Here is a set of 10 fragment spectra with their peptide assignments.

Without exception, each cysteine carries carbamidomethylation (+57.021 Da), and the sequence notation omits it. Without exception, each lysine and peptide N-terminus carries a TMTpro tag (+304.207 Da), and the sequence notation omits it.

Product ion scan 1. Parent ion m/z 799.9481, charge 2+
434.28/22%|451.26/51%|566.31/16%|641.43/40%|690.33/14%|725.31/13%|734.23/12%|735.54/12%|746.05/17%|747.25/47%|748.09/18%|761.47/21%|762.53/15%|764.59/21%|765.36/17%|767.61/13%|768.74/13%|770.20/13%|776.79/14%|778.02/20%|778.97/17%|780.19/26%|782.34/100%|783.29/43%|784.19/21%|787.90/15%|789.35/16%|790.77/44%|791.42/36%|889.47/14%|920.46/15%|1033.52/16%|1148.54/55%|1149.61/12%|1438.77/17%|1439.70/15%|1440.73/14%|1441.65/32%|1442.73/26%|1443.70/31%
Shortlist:
1. EQQETIDK	almost certain, 98%
Cleavages seen: 4 of 7
Assignments:
- 1148.54: b7
- 451.26: y1
- 790.77: precursor-18^2
- 434.28: b1 or y1-17
- 566.31: y2
- 1033.52: b6
- 920.46: b5
- 690.33: b3
- 1149.61: b7 13C

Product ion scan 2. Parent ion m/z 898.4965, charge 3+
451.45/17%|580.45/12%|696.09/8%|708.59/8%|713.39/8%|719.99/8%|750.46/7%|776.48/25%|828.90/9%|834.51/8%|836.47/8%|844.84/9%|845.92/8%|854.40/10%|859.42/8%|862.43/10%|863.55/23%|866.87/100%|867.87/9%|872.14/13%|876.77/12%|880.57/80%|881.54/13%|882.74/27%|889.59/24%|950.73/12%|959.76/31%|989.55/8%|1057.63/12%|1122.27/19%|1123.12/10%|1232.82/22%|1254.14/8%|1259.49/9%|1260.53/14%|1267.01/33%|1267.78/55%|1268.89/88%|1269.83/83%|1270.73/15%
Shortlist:
1. GSSPSIRPIQGSQGSSSPVEK	highly likely, 90%
Cleavages seen: 6 of 20
Assignments:
- 959.76: b17^2
- 776.48: y4
- 863.55: y5
- 1122.27: b20^2
- 451.45: y1
- 580.45: y2
- 1057.63: b19^2
- 950.73: y6 or b17-18^2
- 828.90: b14^2
- 989.55: b7

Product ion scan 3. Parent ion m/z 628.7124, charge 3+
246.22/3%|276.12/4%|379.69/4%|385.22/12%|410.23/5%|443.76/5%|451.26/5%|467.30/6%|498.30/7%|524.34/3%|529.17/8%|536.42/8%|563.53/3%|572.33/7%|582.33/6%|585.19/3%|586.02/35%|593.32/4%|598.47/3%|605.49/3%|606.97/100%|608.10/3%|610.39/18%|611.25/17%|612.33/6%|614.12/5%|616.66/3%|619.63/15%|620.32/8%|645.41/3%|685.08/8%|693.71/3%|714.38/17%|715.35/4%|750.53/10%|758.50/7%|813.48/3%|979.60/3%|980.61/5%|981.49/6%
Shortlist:
1. LNLLQGQVSELPLR	highly likely, 90%
Cleavages seen: 6 of 13
Assignments:
- 586.02: b8^2
- 610.39: y5-17
- 714.38: y6
- 385.22: y3
- 750.53: b11^2
- 685.08: b10-18^2
- 536.42: b7^2
- 498.30: y4
- 758.50: b4
- 715.35: y6 13C
- 645.41: b3
- 813.48: y7

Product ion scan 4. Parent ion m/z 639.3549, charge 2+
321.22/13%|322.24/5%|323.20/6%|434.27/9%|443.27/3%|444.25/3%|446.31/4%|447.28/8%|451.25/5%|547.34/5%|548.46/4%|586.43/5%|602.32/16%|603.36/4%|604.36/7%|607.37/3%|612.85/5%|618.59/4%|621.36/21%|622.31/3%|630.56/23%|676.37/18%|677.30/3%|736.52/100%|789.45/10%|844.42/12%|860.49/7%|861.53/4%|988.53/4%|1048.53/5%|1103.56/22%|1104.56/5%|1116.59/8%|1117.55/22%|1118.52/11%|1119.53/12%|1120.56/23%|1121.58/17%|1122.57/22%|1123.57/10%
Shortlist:
1. ELEIAQDR	almost certain, 99%
Cleavages seen: 7 of 7
Assignments:
- 630.56: precursor-18^2
- 1103.56: b7
- 676.37: b3
- 602.32: y5
- 844.42: y7
- 789.45: b4
- 434.27: b1
- 860.49: b5
- 547.34: b2
- 1104.56: b7 13C
- 988.53: b6
- 861.53: b5 13C
- 603.36: y5 13C
- 677.30: b3 13C

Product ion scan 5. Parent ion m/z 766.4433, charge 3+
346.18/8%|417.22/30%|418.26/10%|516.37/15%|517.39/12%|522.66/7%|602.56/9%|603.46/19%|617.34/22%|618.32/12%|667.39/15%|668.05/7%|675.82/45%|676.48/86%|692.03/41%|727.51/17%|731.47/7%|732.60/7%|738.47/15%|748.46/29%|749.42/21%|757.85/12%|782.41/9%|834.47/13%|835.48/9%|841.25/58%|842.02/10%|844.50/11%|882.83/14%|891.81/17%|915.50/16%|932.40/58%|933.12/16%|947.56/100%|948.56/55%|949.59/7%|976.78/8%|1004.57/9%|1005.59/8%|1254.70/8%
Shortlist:
1. LVTTDLPPQLANLTVANGR	almost certain, 99%
Cleavages seen: 8 of 18
Assignments:
- 947.56: b6
- 841.25: b13^2
- 948.56: b6 13C
- 675.82: y13^2
- 692.03: b10^2
- 417.22: y4
- 617.34: y6
- 727.51: b11^2
- 891.81: b14^2
- 915.50: y9
- 516.37: y5
- 834.47: b5
- 844.50: y8
- 346.18: y3
- 976.78: b16^2
- 732.60: y14^2

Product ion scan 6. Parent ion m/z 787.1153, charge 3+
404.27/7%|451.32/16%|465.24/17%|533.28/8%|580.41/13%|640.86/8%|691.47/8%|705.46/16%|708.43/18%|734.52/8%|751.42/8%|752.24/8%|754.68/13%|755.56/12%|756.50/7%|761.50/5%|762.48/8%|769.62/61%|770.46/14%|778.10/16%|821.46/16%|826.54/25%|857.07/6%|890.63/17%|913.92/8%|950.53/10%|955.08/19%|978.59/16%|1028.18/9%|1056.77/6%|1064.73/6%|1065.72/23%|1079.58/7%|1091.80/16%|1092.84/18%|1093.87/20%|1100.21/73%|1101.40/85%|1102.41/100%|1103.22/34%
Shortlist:
1. VENSNKEEIQEK	almost certain, 99%
Cleavages seen: 10 of 11
Assignments:
- 769.62: b8^2
- 826.54: b9^2
- 955.08: b11^2
- 708.43: y3
- 890.63: b10^2
- 978.59: y11^2
- 451.32: y1
- 821.46: y4
- 705.46: b7^2
- 580.41: y2
- 950.53: y5
- 533.28: b2
- 913.92: y10^2
- 640.86: b6^2
- 691.47: y3-17
- 734.52: b4
- 404.27: b1
- 1079.58: y6
- 857.07: y9^2

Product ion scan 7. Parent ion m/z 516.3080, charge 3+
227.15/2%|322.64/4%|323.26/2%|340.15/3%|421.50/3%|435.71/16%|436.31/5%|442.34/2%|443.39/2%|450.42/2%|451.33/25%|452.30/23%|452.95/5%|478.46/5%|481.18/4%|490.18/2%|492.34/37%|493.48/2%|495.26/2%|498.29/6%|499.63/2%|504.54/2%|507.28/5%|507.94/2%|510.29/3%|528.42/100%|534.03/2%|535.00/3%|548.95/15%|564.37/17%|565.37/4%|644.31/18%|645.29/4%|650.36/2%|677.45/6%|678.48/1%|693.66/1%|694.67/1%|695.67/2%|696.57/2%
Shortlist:
1. HSDPELLK	almost certain, 99%
Cleavages seen: 4 of 7
Assignments:
- 492.34: b6^2
- 451.33: y1
- 644.31: b3
- 564.37: y2
- 435.71: b5^2
- 548.95: b7^2
- 677.45: y3
- 565.37: y2 13C
- 645.29: b3 13C
- 678.48: y3 13C

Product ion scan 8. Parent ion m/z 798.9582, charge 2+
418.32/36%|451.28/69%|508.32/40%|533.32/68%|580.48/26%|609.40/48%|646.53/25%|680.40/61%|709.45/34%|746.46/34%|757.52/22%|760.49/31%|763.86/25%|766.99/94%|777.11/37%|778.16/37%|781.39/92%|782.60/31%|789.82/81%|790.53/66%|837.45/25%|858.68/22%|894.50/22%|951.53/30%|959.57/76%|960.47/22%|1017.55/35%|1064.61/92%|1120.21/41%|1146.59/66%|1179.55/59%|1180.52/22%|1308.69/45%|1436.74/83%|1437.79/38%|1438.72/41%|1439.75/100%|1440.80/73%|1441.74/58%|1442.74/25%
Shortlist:
1. LDLNQEEK	almost certain, 99%
Cleavages seen: 7 of 7
Assignments:
- 1064.61: y6
- 789.82: precursor-18^2
- 451.28: y1
- 533.32: b2
- 1146.59: b7
- 1179.55: y7
- 418.32: b1
- 1017.55: b6
- 709.45: y3
- 760.49: b4
- 951.53: y5
- 580.48: y2
- 646.53: b3
- 837.45: y4
- 1180.52: y7 13C

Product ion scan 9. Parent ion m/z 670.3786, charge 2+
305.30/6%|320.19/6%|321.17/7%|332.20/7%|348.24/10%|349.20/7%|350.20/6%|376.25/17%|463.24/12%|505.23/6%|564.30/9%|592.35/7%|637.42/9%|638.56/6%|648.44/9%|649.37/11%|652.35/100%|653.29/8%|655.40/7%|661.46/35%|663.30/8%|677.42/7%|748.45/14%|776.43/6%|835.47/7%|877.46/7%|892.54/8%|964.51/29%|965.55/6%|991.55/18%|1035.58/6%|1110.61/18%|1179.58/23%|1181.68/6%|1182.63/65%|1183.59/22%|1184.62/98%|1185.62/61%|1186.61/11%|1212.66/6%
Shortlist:
1. ASTLASGVSSR	almost certain, 99%
Cleavages seen: 8 of 10
Assignments:
- 661.46: precursor-18^2
- 964.51: y10
- 991.55: b8
- 376.25: b1
- 748.45: b5
- 463.24: b2
- 649.37: a4
- 348.24: a1
- 564.30: b3
- 892.54: b7
- 663.30: y7
- 349.20: y3
- 877.46: y9
- 835.47: b6
- 592.35: y6
- 677.42: b4
- 776.43: y8
- 965.55: y10 13C
- 505.23: y5

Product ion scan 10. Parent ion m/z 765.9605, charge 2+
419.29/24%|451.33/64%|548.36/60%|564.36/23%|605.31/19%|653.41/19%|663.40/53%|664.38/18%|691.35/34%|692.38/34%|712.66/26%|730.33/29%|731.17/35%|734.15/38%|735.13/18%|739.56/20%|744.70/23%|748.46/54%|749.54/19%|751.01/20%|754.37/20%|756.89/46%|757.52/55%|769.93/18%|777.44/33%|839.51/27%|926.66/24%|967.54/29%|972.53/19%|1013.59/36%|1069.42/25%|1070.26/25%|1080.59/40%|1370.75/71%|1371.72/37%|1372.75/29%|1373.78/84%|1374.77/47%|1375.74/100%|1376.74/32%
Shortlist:
1. NVSSFQLK	almost certain, 99%
Cleavages seen: 6 of 7
Assignments:
- 451.33: y1
- 756.89: precursor-18^2
- 1080.59: b7
- 1013.59: y6
- 692.38: b4 or y3
- 967.54: b6
- 839.51: y4
- 419.29: b1
- 926.66: y5
- 564.36: y2
- 605.31: b3

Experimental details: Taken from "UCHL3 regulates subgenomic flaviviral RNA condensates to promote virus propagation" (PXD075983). The sample was obtained from Homo sapiens. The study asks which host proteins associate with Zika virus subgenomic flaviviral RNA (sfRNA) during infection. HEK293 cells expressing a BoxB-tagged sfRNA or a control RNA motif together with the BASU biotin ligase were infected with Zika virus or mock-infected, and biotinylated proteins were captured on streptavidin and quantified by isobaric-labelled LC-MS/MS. Sample conditions: strain: HEK293; material: streptavidin pulldown of cell lysate; extract: biotinylated proteins (BASU proximity labelling, streptavidin enrichment); mixed conditions: ZIKV sfRNA-BoxB or control RNA motif, Zika virus or mock infection. Cleaved with trypsin. Spectra were acquired by CID fragmentation; the instrument was Q Exactive HF. The fragment scans are low resolution (about ±0.5 m/z).